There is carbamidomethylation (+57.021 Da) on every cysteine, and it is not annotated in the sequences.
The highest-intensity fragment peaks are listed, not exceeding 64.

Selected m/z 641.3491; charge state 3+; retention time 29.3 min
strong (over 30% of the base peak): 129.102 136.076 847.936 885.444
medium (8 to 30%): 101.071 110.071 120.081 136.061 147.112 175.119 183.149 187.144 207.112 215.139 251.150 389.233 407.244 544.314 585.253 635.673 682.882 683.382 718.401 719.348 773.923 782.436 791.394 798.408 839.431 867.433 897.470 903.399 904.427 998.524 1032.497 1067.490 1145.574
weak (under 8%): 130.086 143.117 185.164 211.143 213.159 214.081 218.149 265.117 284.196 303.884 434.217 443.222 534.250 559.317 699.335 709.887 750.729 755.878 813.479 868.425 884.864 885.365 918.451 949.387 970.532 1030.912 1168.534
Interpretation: KVLAIDHLNEDQ[Deamidated]LREK
Confidence: 0.90
Matched intensity: 40%; Bonds covered: 9 of 15; Stretches of unproven order: D6-H7, E10-E15
Ions assigned: 147.112 (y1); 918.451 (y7); 1032.497 (y8); 1145.574 (y9); 699.335 (y11^2); 755.878 (y12^2); 791.394 (y13^2); 847.936 (y14^2); 897.470 (y15^2); 389.233 (b7^2); 129.102 (y1-H2O); 130.086 (y1-NH3); 839.431 (y14-NH3^2); 211.143 (b2-NH3); 635.673 (parent-NH3^3); 284.196 (internal-VLA); 110.071 (imm H)

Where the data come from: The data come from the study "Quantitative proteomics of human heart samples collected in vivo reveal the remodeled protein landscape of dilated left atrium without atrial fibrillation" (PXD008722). In terms of species, the sample is from Homo sapiens. Experimental condition: material: right atrium biopsy; clinical group: mitral valve regurgitation; fraction: 9. Enzyme used for proteolysis: trypsin. These are HCD spectra acquired on Q Exactive.